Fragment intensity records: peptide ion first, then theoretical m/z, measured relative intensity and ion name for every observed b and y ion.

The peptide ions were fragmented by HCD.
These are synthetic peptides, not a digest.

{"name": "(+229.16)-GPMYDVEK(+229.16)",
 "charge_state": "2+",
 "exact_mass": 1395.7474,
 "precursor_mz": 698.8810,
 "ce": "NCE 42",
 "ms2": [[287.192,100,"b1"],[376.276,96,"y1"],[384.244,14,"b2"],[505.318,44,"y2"],[515.285,39,"b3"],[604.387,53,"y3"],[678.348,15,"b4"],[719.414,21,"y4"],[793.375,80,"b5"],[882.477,13,"y5"],[892.444,10,"b6"],[1021.486,9,"b7"],[1110.570,8,"y7"]]}

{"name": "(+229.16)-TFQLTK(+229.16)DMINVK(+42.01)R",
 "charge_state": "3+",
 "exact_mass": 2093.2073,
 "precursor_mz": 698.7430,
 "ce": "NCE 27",
 "ms2": [[175.119,42,"y1"],[331.218,14,"b1"],[345.224,4,"y2"],[444.293,4,"y3"],[478.286,4,"b2"],[558.336,4,"y4"],[589.371,15,"b6 2+"],[606.345,5,"b3"],[637.876,6,"y8 2+"],[646.884,100,"b7 2+"],[671.420,7,"y5"],[688.400,14,"y9 2+"],[712.405,15,"b8 2+"],[719.429,4,"b4"],[744.942,5,"y10 2+"],[768.947,13,"b9 2+"],[802.460,28,"y6"],[808.971,5,"y11 2+"],[825.968,14,"b10 2+"],[875.502,15,"b11 2+"],[882.506,10,"y12 2+"],[917.487,4,"y7"],[960.555,27,"b12 2+"]]}

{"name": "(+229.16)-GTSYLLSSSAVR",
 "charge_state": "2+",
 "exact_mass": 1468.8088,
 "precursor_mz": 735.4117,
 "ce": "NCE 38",
 "ms2": [[175.119,100,"y1"],[274.187,7,"y2"],[287.192,24,"b1"],[345.224,8,"y3"],[388.239,18,"b2"],[432.257,9,"y4"],[475.271,24,"b3"],[519.289,10,"y5"],[592.320,1,"y11 2+"],[606.321,18,"y6"],[638.335,63,"b4"],[719.405,18,"y7"],[751.419,89,"b5"],[832.489,12,"y8"],[864.503,30,"b6"],[951.535,12,"b7"],[995.552,9,"y9"],[1038.567,5,"b8"],[1082.584,13,"y10"],[1125.599,6,"b9"],[1183.632,7,"y11"],[1196.636,8,"b10"],[1295.704,11,"b11"]]}

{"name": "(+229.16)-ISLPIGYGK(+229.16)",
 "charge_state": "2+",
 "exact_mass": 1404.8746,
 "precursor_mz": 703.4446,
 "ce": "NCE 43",
 "ms2": [[343.254,47,"b1"],[376.276,16,"y1"],[430.286,100,"b2"],[433.297,31,"y2"],[543.370,32,"b3"],[596.361,12,"y3"],[640.423,5,"b4"],[653.382,34,"y4"],[753.507,4,"b5"],[766.466,7,"y5"],[810.529,4,"b6"],[863.519,38,"y6"],[976.603,3,"y7"],[1063.635,5,"y8"]]}

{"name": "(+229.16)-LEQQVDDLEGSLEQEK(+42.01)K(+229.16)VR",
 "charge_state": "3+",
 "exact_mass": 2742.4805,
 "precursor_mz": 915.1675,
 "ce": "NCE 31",
 "ms2": [[175.119,49,"y1"],[274.187,8,"y2"],[316.226,6,"y3 2+"],[343.254,47,"b1"],[401.279,42,"y4 2+"],[465.800,5,"y5 2+"],[472.297,68,"b2"],[529.830,42,"y6 2+"],[594.351,14,"y7 2+"],[600.355,34,"b3"],[631.445,10,"y3"],[650.893,17,"y8 2+"],[694.409,11,"y9 2+"],[722.920,74,"y10 2+"],[728.414,55,"b4"],[787.441,14,"y11 2+"],[801.551,17,"y4"],[827.482,31,"b5"],[843.983,100,"y12 2+"],[901.497,87,"y13 2+"],[930.593,12,"y5"],[942.509,51,"b6"],[959.010,19,"y14 2+"],[1008.544,13,"y15 2+"],[1057.536,92,"b7"],[1072.573,17,"y16 2+"],[1136.603,17,"y17 2+"],[1170.620,20,"b8"],[1187.695,21,"y7"],[1201.124,28,"y18 2+"],[1235.657,11,"b17 2+"],[1285.192,26,"b18 2+"],[1299.663,20,"b9"],[1387.811,3,"y9"],[1443.716,5,"b11"],[1444.832,12,"y10"],[1573.875,4,"y11"]]}

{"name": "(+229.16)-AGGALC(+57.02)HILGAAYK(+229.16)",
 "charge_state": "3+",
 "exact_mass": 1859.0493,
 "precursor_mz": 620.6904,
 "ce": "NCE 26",
 "ms2": [[376.276,10,"y1"],[448.734,100,"b7 2+"],[486.287,1,"b4"],[505.276,81,"b8 2+"],[539.339,18,"y2"],[551.335,5,"y8 2+"],[561.818,48,"b9 2+"],[590.329,24,"b10 2+"],[599.371,6,"b5"],[610.376,21,"y3"],[625.847,22,"b11 2+"],[631.350,1,"y9 2+"],[661.366,17,"b12 2+"],[681.413,14,"y4"],[738.435,58,"y5"],[742.898,3,"b13 2+"],[759.402,24,"b6"],[851.519,55,"y6"],[896.461,7,"b7"],[964.603,8,"y7"]]}

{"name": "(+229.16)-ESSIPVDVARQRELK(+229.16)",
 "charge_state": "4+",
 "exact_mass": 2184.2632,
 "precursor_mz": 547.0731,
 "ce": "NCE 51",
 "ms2": [[359.213,43,"b1"],[376.276,31,"y1"],[387.755,2,"y4 2+"],[410.261,10,"y8 3+"],[446.245,57,"b2"],[451.785,3,"y5 2+"],[489.360,13,"y2"],[513.977,3,"y11 3+"],[533.277,100,"b3"],[565.354,1,"y7 2+"],[614.888,6,"y8 2+"],[646.361,24,"b4"],[672.401,2,"y9 2+"],[706.391,1,"b11 2+"],[770.462,3,"y11 2+"],[905.505,1,"b14 2+"],[957.509,2,"b7"]]}

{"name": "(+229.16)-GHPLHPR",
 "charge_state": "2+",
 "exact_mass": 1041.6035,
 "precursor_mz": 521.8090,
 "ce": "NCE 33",
 "ms2": [[175.119,2,"y1"],[272.172,4,"y2"],[287.192,2,"b1"],[386.227,2,"b5 2+"],[424.251,6,"b2"],[521.303,6,"b3"],[522.315,100,"y4"],[619.367,5,"y5"],[634.387,3,"b4"],[771.446,4,"b5"]]}

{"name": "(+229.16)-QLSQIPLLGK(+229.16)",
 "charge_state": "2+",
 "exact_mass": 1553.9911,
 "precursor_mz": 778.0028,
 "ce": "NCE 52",
 "ms2": [[358.229,100,"b1"],[376.276,13,"y1"],[433.297,20,"y2"],[471.313,34,"b2"],[546.381,11,"y3"],[558.345,34,"b3"],[659.465,2,"y4"],[686.403,20,"b4"],[756.518,5,"y5"],[799.488,1,"b5"]]}

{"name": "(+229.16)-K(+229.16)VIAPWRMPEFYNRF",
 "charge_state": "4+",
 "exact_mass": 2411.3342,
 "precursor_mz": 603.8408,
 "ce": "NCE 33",
 "ms2": [[166.086,42,"y1"],[294.218,50,"b1 2+"],[343.752,52,"b2 2+"],[400.294,61,"b3 2+"],[435.812,100,"b4 2+"],[437.288,78,"b7 3+"],[480.969,20,"b8 3+"],[484.339,7,"b5 2+"],[486.732,21,"y7 2+"],[556.334,71,"b10 3+"],[577.379,21,"b6 2+"],[605.357,50,"b11 3+"],[659.711,19,"b12 3+"],[697.725,40,"b13 3+"],[746.362,33,"y5"],[771.869,34,"y11 2+"],[807.388,33,"y12 2+"],[863.930,25,"y13 2+"],[913.464,23,"y14 2+"],[972.457,43,"y7"],[1103.498,14,"y8"]]}

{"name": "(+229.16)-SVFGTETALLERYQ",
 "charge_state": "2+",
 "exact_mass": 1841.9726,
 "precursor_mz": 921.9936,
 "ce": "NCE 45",
 "ms2": [[147.076,4,"y1"],[310.140,3,"y2"],[317.202,100,"b1"],[416.271,43,"b2"],[466.241,29,"y3"],[563.339,23,"b3"],[595.283,5,"y4"],[620.361,21,"b4"],[708.367,6,"y5"],[721.408,22,"b5"],[821.452,5,"y6"],[850.451,29,"b6"],[892.489,6,"y7"],[951.498,18,"b7"],[993.536,7,"y8"],[1022.536,14,"b8"],[1122.579,3,"y9"],[1135.620,3,"b9"],[1280.648,3,"y11"],[1427.717,3,"y12"]]}

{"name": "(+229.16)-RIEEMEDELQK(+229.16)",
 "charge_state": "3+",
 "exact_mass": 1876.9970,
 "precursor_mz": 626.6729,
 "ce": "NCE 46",
 "ms2": [[193.639,26,"b1 2+"],[314.703,50,"b3 2+"],[376.276,100,"y1"],[379.224,57,"b4 2+"],[386.271,30,"b1"],[431.248,7,"y5 2+"],[444.744,14,"b5 2+"],[495.769,12,"y6 2+"],[499.355,5,"b2"],[504.334,63,"y2"],[509.265,29,"b6 2+"],[566.779,82,"b7 2+"],[617.418,17,"y3"],[628.398,22,"b3"],[631.300,6,"b8 2+"],[746.461,7,"y4"],[757.441,33,"b4"],[861.488,7,"y5"],[888.481,8,"b5"],[990.531,8,"y6"],[1017.524,12,"b6"],[1132.551,53,"b7"],[1261.593,9,"b8"]]}

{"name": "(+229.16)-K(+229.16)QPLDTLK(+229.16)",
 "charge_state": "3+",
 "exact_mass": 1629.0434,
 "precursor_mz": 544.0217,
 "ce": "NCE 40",
 "ms2": [[294.218,27,"b1 2+"],[358.247,59,"b2 2+"],[376.276,59,"y1"],[406.773,11,"b3 2+"],[458.289,2,"y6 2+"],[463.315,20,"b4 2+"],[489.360,22,"y2"],[520.829,100,"b5 2+"],[522.319,2,"y7 2+"],[571.353,19,"b6 2+"],[587.428,21,"b1"],[590.407,59,"y3"],[627.895,6,"b7 2+"],[705.434,36,"y4"],[715.487,17,"b2"],[818.518,11,"y5"],[915.571,47,"y6"],[925.624,2,"b4"],[1040.651,14,"b5"],[1043.630,5,"y7"],[1141.698,5,"b6"]]}

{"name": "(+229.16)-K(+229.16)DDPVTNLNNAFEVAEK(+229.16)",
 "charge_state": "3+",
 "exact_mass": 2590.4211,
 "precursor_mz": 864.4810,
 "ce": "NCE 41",
 "ms2": [[351.731,17,"b2 2+"],[376.276,24,"y1"],[409.245,100,"b3 2+"],[457.771,10,"b4 2+"],[505.318,14,"y2"],[507.305,13,"b5 2+"],[557.829,7,"b6 2+"],[576.355,24,"y3"],[587.428,4,"b1"],[614.851,22,"b7 2+"],[671.393,5,"b8 2+"],[675.424,13,"y4"],[702.455,9,"b2"],[728.414,5,"b9 2+"],[785.435,3,"b10 2+"],[804.466,9,"y5"],[817.482,27,"b3"],[914.535,2,"b4"],[951.535,7,"y6"],[1013.603,4,"b5"],[1022.572,2,"y7"],[1136.615,1,"y8"],[1228.694,3,"b7"]]}